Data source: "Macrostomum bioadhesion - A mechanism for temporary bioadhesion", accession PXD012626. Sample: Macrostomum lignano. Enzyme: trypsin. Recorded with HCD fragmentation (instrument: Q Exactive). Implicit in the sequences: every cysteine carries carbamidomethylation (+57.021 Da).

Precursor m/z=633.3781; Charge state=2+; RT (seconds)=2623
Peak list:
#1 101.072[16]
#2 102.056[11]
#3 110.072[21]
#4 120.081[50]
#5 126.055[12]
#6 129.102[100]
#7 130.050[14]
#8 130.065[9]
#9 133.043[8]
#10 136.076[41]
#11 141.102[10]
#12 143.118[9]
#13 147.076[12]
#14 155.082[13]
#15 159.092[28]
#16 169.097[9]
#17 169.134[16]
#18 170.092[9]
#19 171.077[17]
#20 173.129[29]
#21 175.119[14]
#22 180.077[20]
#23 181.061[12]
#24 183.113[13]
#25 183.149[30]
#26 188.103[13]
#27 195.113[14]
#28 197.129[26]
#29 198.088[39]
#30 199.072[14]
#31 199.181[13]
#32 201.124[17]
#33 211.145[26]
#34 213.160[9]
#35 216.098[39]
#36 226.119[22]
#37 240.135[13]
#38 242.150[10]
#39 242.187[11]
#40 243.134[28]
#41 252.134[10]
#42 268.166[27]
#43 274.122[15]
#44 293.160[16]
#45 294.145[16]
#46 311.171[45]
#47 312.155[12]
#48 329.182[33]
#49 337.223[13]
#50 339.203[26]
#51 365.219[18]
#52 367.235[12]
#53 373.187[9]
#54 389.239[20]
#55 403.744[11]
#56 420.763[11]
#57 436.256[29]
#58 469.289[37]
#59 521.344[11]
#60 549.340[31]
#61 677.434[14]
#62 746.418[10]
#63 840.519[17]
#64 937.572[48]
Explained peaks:
mz,ion
389.239,y3
840.519,y8
420.763,y8 2+
937.572,y9
469.289,y9 2+
216.098,b2
329.182,b3
243.134,y2-H2O
198.088,b2-H2O
199.072,b2-NH3
311.171,b3-H2O
312.155,b3-NH3
746.418,b8-H2O
101.072,a1
188.103,a2
242.150,internal-GLA
252.134,internal-PPG
268.166,internal-PGL
339.203,internal-PGLA
365.219,internal-LPPG
436.256,internal-PPGLA
549.340,internal-PPGLAI
102.056,immonium E
Sequence: QSLPPGLAIKEL
Est. probability: 0.75
Alternatives: other, 0.25